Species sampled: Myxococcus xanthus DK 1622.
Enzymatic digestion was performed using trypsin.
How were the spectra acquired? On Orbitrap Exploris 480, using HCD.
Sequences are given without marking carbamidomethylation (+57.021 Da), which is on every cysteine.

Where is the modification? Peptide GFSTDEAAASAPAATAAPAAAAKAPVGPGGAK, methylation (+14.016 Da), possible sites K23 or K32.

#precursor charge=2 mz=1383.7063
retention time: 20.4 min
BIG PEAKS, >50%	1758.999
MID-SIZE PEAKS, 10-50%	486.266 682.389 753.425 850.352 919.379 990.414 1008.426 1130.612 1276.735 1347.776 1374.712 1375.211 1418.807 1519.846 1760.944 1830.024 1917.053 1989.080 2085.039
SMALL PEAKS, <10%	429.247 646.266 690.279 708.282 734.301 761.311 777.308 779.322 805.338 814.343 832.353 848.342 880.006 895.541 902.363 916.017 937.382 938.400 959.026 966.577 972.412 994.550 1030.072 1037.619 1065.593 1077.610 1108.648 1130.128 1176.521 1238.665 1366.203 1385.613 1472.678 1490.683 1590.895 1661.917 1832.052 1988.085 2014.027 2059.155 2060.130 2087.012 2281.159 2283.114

Ion evidence (y6 at 486.266, y8 at 682.389 and y9 at 753.425) fits K23, not K32. K23 carries the modification: GFSTDEAAASAPAATAAPAAAAK[Methyl]APVGPGGAK.

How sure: 0.90
Fragment annotation: 429.25 [y5]; 486.27 [y6]; 682.39 [y8]; 690.28 [b7-H2O]; 708.28 [b7]; 753.43 [y9]; 761.31 [b8-H2O]; 779.32 [b8]; 832.35 [b9-H2O]; 850.35 [b9]; 880.01 [y21++]; 895.54 [y10]; 919.38 [b10-H2O]; 937.38 [b10]; 959.03 [y23++]; 966.58 [y11]; 990.41 [b11-H2O]; 994.55 [y24++]; 1008.43 [b11]; 1030.07 [y25++]; 1037.62 [y12]; 1065.59 [y26++]; 1108.65 [y13]; 1130.13 [y27++]; 1176.52 [b13]; 1276.74 [y15]; 1347.78 [y16]; 1374.71 [p-H2O++]; 1375.21 [p-NH3++]; 1418.81 [y17]; 1472.68 [b17-H2O]; 1490.68 [b17]; 1519.85 [y18]; 1590.90 [y19]; 1661.92 [y20]; 1759.00 [y21]; 1830.02 [y22]; 1917.05 [y23]; 1988.09 [y24]; 1989.08 [y24 M+1]; 2014.03 [b23]; 2059.16 [y25]; 2085.04 [b24]; 2281.16 [b26]